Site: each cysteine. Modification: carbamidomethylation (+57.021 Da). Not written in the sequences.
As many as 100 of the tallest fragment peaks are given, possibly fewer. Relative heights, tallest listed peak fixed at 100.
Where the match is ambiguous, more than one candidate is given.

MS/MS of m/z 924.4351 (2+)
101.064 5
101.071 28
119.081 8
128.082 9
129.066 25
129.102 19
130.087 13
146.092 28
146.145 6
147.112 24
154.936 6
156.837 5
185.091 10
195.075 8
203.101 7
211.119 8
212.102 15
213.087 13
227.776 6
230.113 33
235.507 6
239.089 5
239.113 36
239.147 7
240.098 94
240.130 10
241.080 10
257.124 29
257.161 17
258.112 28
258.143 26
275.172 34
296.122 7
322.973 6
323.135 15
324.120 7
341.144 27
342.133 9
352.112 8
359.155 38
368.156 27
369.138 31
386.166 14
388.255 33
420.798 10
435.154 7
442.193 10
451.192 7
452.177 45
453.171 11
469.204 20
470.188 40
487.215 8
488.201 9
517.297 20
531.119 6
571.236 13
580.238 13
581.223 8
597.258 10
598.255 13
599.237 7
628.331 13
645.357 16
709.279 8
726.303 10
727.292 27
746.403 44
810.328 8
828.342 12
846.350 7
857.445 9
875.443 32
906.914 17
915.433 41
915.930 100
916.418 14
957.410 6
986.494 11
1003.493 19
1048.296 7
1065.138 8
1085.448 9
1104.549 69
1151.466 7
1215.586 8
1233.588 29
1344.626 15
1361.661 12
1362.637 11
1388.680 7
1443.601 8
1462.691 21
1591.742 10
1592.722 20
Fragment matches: 915.930 -> precursor-NH3++, 240.098 -> b2-NH3, 1104.549 -> y9, 746.403 -> y6, 915.433 -> precursor-H2O++, 470.188 -> b4-NH3, 359.155 -> QET internal, 239.113 -> b2-H2O, 275.172 -> y2, 388.255 -> y3, 230.113 -> TQ internal, 875.443 -> y7, 369.138 -> b3-NH3, 257.124 -> b2, 1233.588 -> y10, 101.071 -> a1, 368.156 -> b3-H2O, 341.144 -> QET-H2O internal, 727.292 -> b6-NH3, 258.143 -> y2-NH3, 147.112 -> y1, 1462.691 -> y12, 517.297 -> y4, 469.204 -> b4-H2O, 129.102 -> y1-H2O, 1003.493 -> y8, 257.161 -> y2-H2O, 645.357 -> y5, 212.102 -> TQ-H2O internal, 1344.626 -> y11-NH3, 386.166 -> b3, 130.087 -> y1-NH3, 628.331 -> y5-NH3, 828.342 -> b7-NH3, 1361.661 -> y11, 1591.742 -> y13, 597.258 -> b5-H2O, 726.303 -> b6-H2O, 488.201 -> ETQE internal, 857.445 -> y7-H2O, 1085.448 -> b9-NH3, 1443.601 -> b12-NH3, 487.215 -> b4, 1215.586 -> y10-H2O
Sequence: QQETQETQETQELQK (confidence 0.99)
Modifications: none
Calculated mass: 1846.8545 Da
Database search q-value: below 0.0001
Protein match: Interferon alpha-inducible protein 27-like protein 2B (Ifi27l2b, Q8VC49)
Order not fixed by the main ion series: none

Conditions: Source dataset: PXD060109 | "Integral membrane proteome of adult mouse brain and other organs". The biological material was derived from Mus musculus. Experimental condition: genotype: wild type; material: intestine; extract: integral membrane fraction (carbonate-extracted); time: adult. The peptides come from proteins digested with trypsin.